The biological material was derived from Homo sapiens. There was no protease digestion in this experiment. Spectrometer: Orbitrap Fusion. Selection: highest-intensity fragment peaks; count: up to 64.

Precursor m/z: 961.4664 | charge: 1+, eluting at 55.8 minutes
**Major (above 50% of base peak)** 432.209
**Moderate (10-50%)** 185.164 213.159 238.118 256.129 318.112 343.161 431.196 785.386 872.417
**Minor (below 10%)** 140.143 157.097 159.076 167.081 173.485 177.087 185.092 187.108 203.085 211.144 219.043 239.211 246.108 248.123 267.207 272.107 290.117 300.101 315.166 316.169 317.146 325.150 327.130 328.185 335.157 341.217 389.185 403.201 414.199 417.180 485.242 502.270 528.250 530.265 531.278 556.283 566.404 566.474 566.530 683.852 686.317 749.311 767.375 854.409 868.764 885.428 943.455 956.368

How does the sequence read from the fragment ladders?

At charge 1+, a precursor m/z of 961.4664 gives a neutral mass of 960.459 Da.

y series, reading in from the C-terminus, initial value water plus a proton (19.018):
y2 177.087: +158.069 = a gap that may be A + S, or G + T (this step gives no order)
y3 248.123: +71.036 = A
y4 335.157: +87.034 = S
y5 432.209: +97.052 = P
y6 531.278: +99.069 = V
y8 749.311: +218.033 = a gap that may be C + D (this step gives no order)
Spacing between the final y ion and MH+: 212.16 = a gap that may be L/I + V (this step gives no order)

We read the b series from the N-terminus, starting from a proton (1.007):
b2 213.159: +212.152 = a gap that may be L/I + V (this step gives no order)
b3 316.169: +103.010 = C
b4 431.196: +115.027 = D
b5 530.265: +99.069 = V
b ion 785.386: +255.121 = an open gap
b ion 872.417: +87.031 = S
Delta (MH+ - H2O - last b): 71.04 = A

From these steps alone: <212.152>CDVPSASA.

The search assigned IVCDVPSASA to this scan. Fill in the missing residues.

IV weighs 212.152, for the gap of 212.152.
Calculated mass 960.459 Da; observed 960.459 Da.

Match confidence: very strong
Assigned peaks: [(177.087, "y2"), (248.123, "y3"), (335.157, "y4"), (432.209, "y5"), (531.278, "y6"), (749.311, "y8"), (213.159, "b2"), (316.169, "b3"), (431.196, "b4"), (530.265, "b5"), (785.386, "b8"), (872.417, "b9"), (159.076, "y2-H2O"), (317.146, "y4-H2O"), (414.199, "y5-H2O"), (767.375, "b8-H2O"), (854.409, "b9-H2O"), (185.164, "a2"), (403.201, "a4"), (502.270, "a5"), (943.455, "p-H2O"), (157.097, "internal-PS-CO"), (167.081, "internal-PS-H2O"), (185.092, "internal-PS"), (203.085, "internal-VC"), (219.043, "internal-CD"), (238.118, "internal-PSA-H2O"), (246.108, "internal-SAS"), (256.129, "internal-PSA"), (318.112, "internal-VCD"), (343.161, "internal-PSAS"), (417.180, "internal-VCDV")]